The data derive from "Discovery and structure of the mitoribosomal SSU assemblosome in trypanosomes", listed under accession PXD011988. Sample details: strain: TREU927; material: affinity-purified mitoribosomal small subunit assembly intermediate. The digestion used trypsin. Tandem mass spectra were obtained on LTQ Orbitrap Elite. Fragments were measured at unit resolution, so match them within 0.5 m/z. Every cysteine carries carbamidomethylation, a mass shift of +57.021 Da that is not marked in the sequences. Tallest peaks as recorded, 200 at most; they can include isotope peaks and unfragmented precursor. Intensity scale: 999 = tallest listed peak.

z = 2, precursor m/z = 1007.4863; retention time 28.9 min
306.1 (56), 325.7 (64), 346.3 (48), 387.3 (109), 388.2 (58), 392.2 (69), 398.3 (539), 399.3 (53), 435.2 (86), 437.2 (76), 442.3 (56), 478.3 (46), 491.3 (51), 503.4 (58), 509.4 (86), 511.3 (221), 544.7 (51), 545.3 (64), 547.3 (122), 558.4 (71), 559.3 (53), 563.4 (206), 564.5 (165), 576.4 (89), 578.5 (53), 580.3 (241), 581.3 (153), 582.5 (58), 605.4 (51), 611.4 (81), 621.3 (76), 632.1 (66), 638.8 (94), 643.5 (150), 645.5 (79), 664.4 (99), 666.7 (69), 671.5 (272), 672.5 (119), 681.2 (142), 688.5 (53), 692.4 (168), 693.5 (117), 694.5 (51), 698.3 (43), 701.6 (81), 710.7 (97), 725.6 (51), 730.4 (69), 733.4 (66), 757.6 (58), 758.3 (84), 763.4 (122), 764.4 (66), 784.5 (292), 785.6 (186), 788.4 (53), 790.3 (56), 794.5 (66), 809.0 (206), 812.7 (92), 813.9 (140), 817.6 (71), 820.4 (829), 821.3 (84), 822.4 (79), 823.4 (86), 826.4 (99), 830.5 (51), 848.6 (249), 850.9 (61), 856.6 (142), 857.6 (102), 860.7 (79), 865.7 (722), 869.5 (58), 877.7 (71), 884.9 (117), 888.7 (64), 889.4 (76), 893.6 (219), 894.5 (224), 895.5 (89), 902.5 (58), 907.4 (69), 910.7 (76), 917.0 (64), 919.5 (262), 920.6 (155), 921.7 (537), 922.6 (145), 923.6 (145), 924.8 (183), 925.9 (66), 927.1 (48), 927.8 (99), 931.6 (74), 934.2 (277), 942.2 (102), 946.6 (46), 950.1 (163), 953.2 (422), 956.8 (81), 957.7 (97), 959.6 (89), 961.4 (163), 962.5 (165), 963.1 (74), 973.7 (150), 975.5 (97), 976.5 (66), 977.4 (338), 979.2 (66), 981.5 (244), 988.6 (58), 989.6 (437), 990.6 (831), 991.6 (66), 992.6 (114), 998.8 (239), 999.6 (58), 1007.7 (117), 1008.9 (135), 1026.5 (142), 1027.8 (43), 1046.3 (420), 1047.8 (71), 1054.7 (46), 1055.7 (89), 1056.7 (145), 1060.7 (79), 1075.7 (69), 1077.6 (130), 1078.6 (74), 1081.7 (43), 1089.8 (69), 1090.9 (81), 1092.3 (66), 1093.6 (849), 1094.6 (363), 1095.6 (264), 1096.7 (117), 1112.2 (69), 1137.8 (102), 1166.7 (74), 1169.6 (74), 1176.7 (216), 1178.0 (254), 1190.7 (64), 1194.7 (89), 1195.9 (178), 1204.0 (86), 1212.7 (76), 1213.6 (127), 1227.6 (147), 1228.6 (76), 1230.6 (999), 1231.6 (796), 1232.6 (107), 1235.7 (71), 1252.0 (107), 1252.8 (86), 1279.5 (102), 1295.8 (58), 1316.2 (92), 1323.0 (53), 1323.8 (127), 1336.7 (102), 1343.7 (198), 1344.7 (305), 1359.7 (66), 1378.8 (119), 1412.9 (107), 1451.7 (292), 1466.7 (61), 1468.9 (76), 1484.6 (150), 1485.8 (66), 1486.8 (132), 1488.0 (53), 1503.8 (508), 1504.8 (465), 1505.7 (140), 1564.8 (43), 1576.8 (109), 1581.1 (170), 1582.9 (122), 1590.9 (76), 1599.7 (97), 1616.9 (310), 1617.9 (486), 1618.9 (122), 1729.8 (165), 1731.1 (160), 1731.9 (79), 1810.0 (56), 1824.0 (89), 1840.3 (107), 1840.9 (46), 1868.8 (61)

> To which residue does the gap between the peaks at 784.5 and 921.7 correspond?
The separation is 137.2, consistent with histidine (H) at residue mass 137.1.

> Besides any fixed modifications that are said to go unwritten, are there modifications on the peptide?
Nope.

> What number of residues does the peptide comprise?
Residue count: 17.

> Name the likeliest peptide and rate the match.
* FHIICLHSSVGAEEQMR, probability 99%

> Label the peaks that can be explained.
306.1 = y(2) | 563.4 = y(4) | 692.4 = y(5) | 763.4 = y(6) | 820.4 = y(7) | 919.5 = y(8) | 1093.6 = y(10) | 547.3 = y(10)^2 | 1230.6 = y(11) | 1343.7 = y(12) | 1503.8 = y(13) | 1616.9 = y(14) | 809.0 = y(14)^2 | 1729.8 = y(15) | 865.7 = y(15)^2 | 934.2 = y(16)^2 | 398.3 = b(3) | 511.3 = b(4) | 671.5 = b(5) | 784.5 = b(6) | 921.7 = b(7) | 1194.7 = b(10) | 1451.7 = b(13) | 545.3 = y(4)-18 | 902.5 = y(8)-17 | 988.6 = y(9)-18 | 1212.7 = y(11)-18 | 1213.6 = y(11)-17 | 1485.8 = y(13)-18 | 990.6 = b(8)-18 | 1077.6 = b(9)-18 | 1176.7 = b(10)-18 | 643.5 = a(5) | 893.6 = a(7) | 1166.7 = a(10) | 998.8 = p-18^2 | 399.3 = b(3) 13C | 672.5 = b(5) 13C | 764.4 = y(6) 13C | 785.6 = b(6) 13C | 821.3 = y(7) 13C | 920.6 = y(8) 13C | 922.6 = b(7) 13C | 991.6 = b(8)-18 13C | 1078.6 = b(9)-18 13C | 1094.6 = y(10) 13C | 1231.6 = y(11) 13C | 1504.8 = y(13) 13C

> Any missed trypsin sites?
None present.

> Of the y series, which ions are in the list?
y2, y4, y5, y6, y7, y8, y10, y11, y12, y13, y14, y15 and y16.

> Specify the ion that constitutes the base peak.
Peak at m/z 1230.6, assigned y(11): the last 11 residues (HSSVGAEEQMR), charge 1+.